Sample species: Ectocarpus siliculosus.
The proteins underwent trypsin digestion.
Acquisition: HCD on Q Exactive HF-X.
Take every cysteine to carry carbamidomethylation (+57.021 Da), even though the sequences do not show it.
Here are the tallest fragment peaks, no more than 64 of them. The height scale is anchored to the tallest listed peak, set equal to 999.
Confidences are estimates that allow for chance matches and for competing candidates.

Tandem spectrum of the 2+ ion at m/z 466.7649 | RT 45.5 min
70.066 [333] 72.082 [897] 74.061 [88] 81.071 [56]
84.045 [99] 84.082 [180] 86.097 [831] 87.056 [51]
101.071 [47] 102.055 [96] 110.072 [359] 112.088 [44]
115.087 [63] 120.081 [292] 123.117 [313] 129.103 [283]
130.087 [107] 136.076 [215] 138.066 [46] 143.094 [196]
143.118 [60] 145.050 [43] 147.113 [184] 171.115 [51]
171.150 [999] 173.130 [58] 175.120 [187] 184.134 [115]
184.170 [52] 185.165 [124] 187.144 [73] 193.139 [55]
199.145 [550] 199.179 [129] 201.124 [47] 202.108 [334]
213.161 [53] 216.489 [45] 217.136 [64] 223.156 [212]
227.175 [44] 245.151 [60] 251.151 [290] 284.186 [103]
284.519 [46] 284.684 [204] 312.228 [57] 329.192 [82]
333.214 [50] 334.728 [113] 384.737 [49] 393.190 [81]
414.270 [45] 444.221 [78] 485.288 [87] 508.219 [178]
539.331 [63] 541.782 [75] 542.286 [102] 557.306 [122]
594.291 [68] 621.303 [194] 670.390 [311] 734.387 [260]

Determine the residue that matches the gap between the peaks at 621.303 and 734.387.
Taking the difference yields 113.084, in agreement with leucine or isoleucine (L/I), residue mass 113.084.

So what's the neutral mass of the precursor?
931.515 Da [(m/z − 1.00728) × 2].

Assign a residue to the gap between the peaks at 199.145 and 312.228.
Gap: 113.083 | Match: leucine or isoleucine (L/I) | Residue mass: 113.084

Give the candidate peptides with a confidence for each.
VVLLDM(+15.99)AR, probability 99%

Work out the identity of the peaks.
175.120 → y1 +R
393.190 → y3 +M(+15.99)A
508.219 → y4 +D
621.303 → y5 +L
734.387 → y6 +L
199.145 → b2 +VV
312.228 → b3 +L
329.192 → y3-CH4SO
444.221 → y4-CH4SO
557.306 → y5-CH4SO
670.390 → y6-CH4SO
171.150 → a2
72.082 → imm(V)
86.097 → imm(L/I)
112.088 → imm(R-NH3)